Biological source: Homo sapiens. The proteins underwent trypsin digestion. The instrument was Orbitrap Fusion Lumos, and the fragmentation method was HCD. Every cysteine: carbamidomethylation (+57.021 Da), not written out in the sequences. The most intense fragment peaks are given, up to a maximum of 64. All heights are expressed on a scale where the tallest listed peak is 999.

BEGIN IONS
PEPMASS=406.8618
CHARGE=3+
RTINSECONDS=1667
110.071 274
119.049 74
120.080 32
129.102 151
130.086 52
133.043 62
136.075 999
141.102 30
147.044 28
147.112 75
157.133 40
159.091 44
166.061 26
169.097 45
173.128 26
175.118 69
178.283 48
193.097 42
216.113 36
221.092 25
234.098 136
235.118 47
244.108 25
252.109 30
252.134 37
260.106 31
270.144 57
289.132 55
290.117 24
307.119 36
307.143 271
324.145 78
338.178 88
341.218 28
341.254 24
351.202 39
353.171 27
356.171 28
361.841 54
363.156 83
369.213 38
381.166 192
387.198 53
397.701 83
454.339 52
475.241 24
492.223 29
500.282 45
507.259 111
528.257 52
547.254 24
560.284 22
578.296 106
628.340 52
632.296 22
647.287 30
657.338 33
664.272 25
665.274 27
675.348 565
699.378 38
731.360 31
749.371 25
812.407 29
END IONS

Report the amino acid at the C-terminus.
The residue is lysine (K).

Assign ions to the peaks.
147.112 y1, 307.143 y2, 507.259 y4, 578.296 y5, 675.348 y6, 338.178 y6(2+), 812.407 y7, 528.257 y9(2+), 221.092 b2, 129.102 y1-18, 130.086 y1-17, 289.132 y2-18, 290.117 y2-17, 560.284 y5-18, 657.338 y6-18, 397.701 y7-18(2+), 193.097 a2, 141.102 internal-PA-28, 169.097 internal-PA, 216.113 internal-GW-28, 235.118 internal-HP, 244.108 internal-GW, 252.134 internal-PAT-18, 260.106 internal-VC, 270.144 internal-PAT, 324.145 internal-WH, 369.213 internal-PATV, 381.166 internal-GWH, 110.071 Imm-H, 133.043 Imm-C(cam), 136.075 Imm-Y, 159.091 Imm-W

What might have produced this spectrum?
- YGWHPATVCK (firm, 99%)